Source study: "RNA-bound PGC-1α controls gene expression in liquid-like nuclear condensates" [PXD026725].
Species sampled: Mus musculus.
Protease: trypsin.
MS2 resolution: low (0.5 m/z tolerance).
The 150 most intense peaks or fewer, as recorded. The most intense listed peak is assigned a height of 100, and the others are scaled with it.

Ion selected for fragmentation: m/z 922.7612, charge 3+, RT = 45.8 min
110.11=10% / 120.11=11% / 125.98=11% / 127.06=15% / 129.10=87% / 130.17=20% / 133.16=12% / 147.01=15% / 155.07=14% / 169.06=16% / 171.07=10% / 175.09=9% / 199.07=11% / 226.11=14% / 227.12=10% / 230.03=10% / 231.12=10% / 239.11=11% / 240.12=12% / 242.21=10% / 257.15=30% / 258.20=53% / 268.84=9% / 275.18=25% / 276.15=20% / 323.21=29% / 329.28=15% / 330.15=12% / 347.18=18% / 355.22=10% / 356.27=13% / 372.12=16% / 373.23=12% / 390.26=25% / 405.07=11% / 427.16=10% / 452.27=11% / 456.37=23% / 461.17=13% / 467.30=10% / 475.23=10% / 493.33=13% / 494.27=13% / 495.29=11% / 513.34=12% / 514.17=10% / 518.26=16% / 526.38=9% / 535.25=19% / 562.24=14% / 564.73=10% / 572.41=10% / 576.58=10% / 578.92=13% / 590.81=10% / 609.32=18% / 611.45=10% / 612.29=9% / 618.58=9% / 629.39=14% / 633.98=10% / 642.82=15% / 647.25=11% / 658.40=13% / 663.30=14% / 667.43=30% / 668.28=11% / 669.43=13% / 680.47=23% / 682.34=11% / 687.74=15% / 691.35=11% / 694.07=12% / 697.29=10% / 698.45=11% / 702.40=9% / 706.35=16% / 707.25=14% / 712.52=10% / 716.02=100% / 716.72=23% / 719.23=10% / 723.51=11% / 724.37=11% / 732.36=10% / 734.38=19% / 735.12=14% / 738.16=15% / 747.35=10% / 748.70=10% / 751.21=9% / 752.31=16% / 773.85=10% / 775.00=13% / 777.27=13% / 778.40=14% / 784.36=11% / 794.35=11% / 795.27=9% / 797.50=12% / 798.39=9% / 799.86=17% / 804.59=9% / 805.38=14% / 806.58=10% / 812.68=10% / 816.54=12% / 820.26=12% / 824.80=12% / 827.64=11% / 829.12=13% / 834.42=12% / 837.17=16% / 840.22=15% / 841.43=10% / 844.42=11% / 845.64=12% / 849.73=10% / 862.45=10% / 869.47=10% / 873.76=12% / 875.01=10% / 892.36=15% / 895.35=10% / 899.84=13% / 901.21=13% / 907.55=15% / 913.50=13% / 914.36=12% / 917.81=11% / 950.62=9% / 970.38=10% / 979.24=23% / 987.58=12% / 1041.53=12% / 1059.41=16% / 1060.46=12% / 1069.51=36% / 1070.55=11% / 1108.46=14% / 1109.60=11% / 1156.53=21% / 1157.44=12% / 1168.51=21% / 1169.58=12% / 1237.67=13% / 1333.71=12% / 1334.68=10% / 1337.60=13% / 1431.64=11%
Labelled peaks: y2 at 275.18, y3 at 390.26, y4 at 461.17, y5 at 518.26, y6 at 647.25, y7 at 734.38, y8 at 805.38, y9 at 892.36, y11 at 1108.46, y13 at 1333.71, y13^2 at 667.43, y14^2 at 716.02, y16^2 at 799.86, b3 at 347.18, b4 at 494.27, b5 at 609.32, b9 at 1069.51, b9^2 at 535.25, b10 at 1168.51, y1-H2O at 129.10, y2-H2O at 257.15, b6-NH3 at 663.30, b2-H2O or y2-NH3 at 258.20, imm. F at 120.11, b9+i at 1070.55, y11+i at 1109.60, b10+i at 1169.58, y13+i at 1334.68
Peptide candidates:
#1 KFAFDAC[Carbamidomethyl]NDVPAPPKESSASEGADQK | 99%
Modifications: carbamidomethylation on C7
Elemental formula: C118H180N32O43S
Theoretical neutral mass: 2765.2603 Da
Explained intensity: 31%
Bond coverage: 16 of 25
Precursor neutral mass: 2765.262 Da